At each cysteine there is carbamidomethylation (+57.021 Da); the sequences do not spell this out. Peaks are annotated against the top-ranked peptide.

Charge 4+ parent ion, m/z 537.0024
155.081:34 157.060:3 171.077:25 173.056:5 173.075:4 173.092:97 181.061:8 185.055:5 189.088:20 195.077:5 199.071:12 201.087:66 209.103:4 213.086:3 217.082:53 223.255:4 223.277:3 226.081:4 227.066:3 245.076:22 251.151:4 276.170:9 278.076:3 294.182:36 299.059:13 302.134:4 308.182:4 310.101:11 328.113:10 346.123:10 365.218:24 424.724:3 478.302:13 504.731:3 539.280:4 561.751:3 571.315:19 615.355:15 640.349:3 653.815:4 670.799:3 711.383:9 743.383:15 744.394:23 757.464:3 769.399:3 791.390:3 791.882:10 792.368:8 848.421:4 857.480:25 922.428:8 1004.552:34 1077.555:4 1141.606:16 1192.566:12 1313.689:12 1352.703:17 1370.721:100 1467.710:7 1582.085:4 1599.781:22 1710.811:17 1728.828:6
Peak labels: 294.182 y2; 365.218 y3; 478.302 y4; 615.355 y5; 308.182 y5++; 744.394 y6; 857.480 y7; 1004.552 y8; 1141.606 y9; 571.315 y9++; 1313.689 y11; 1370.721 y12; 743.383 y13++; 1599.781 y14; 1728.828 y15; 922.428 y16++; 201.087 b2; 302.134 b3; 276.170 y2-H2O; 1352.703 y12-H2O; 1467.710 y13-H2O; 791.390 y14-H2O++; 791.882 y14-NH3++; 1710.811 y15-H2O; 173.092 a2; 173.056 int(N[Deamidated]G); 189.088 int(TD-CO); 199.071 int(TD-H2O); 209.103 int(AH); 217.082 int(TD); 227.066 int(DE-H2O); 245.076 int(DE); 251.151 int(HL); 328.113 int(ETD-H2O); 346.123 int(ETD)
Top candidate: AETDENN[Deamidated]GTAHFLEHLAFK
Posterior probability: 0.95
Elemental formula: C94H137N25O33 | Theoretical neutral mass: 2143.9811 Da | Precursor error: -0.3 ppm | Matched intensity: 79% | Protein: mitochondrial processing peptidase (BJF96_g809, A0A2J8CFV5) | Location: 72-90 | Precursor neutral mass: 2143.980 Da

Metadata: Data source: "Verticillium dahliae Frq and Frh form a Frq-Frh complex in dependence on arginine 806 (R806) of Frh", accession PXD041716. Taxonomy: Verticillium dahliae JR2. The sample: strain: JR2; material: mycelium; medium: simulated xylem medium; time: 2 days; extract: GFP pull-down eluate. Digested with trypsin. Data were collected on Q Exactive HF. These are deconvoluted peaks, so an ion of higher charge, the precursor included, can appear at its 1+ m/z.